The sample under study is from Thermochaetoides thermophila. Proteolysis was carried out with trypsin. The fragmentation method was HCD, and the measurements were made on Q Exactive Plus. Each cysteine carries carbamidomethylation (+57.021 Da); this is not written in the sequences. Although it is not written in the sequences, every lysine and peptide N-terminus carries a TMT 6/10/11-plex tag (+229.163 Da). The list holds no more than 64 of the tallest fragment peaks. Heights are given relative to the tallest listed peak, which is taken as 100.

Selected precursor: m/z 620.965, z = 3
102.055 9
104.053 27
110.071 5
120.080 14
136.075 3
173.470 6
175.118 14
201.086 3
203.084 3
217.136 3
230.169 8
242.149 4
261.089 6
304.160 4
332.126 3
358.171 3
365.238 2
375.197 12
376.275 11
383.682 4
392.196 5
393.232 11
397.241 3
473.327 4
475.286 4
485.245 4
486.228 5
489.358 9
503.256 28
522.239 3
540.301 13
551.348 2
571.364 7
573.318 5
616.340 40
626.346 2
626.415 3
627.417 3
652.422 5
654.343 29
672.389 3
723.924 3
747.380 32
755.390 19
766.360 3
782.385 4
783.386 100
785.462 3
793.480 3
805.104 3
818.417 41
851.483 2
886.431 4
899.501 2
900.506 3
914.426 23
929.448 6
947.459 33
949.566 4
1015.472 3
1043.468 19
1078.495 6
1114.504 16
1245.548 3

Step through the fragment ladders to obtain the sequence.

The precursor at m/z 620.965, charge 3+, has a neutral mass of 1859.873 Da.

The y ladder begins at 19.018 (water plus a proton) and is read from the C-terminus:
y1 175.118: +156.100 = R
y2 304.160: +129.042 = E
y3 375.197: +71.037 = A
y4 503.256: +128.059 = Q
y5 616.340: +113.084 = L/I
y6 747.380: +131.040 = M
y7 818.417: +71.037 = A
y8 947.459: +129.042 = E
y9 1078.495: +131.036 = M
Last y -> MH+ (whole peptide): 782.39 = a gap, not read here

For the b series, read from the N-terminus and start from a proton (1.007):
b1 393.232: +392.225 = Y with the terminal +229.16
b2 540.301: +147.069 = F
b3 654.343: +114.042 = N
b4 783.386: +129.043 = E
b5 914.426: +131.040 = M
b6 1043.468: +129.042 = E
b7 1114.504: +71.036 = A
b8 1245.548: +131.044 = M

Peptide match YFNEMEAMLQAER; calc. mass 1859.875 Da. The masses do not tell L from I, so that choice is not read from the ladders.

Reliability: 0.99
Fragment ions:
b4 783.39
y7 818.42
y5 616.34
y8 947.46
y6 747.38
b3 654.34
y4 503.26
imm. M 104.05
b5 914.43
b6 1043.47
a4 755.39
b7 1114.50
imm. F 120.08
y1 175.12
b2 540.30
y3 375.20
b1 393.23
imm. E 102.06
intact tag 230.17
y8-H2O 929.45
y9 1078.50
internal EM 261.09
y4-NH3 486.23
y2 304.16
a5 886.43
y4-H2O 485.25
internal LQ 242.15
b4-NH3 766.36
a6 1015.47
imm. Y 136.08
b8 1245.55
internal MEA 332.13
y3-NH3 358.17
internal EA 201.09
internal AM 203.08
a3 626.35
a1 365.24